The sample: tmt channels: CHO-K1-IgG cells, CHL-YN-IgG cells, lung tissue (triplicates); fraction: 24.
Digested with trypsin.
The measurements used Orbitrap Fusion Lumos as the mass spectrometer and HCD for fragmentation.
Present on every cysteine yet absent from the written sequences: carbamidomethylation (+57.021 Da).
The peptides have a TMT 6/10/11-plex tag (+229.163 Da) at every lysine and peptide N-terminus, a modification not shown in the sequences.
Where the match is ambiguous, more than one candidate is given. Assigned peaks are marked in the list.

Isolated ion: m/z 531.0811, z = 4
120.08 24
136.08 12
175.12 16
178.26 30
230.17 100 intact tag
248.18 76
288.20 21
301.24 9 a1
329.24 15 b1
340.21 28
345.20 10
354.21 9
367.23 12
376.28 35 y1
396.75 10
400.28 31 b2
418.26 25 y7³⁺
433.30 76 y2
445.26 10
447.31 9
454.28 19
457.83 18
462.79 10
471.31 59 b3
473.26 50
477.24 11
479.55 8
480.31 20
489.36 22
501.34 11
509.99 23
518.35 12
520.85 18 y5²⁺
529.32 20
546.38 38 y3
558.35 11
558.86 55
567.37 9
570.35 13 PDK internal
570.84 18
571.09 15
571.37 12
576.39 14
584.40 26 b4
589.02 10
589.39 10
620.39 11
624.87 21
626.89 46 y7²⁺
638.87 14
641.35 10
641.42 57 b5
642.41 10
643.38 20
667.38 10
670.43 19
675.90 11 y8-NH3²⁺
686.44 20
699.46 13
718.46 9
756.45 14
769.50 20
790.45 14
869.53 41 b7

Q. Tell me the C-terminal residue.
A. Lysine, K.

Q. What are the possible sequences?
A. VAALGLDPDKHLGK
Match confidence: 99%
Next best: nothing close

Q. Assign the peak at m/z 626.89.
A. m/z 626.89 is identified as y7²⁺, representing the last 7 residues (PDKHLGK), charge 2+.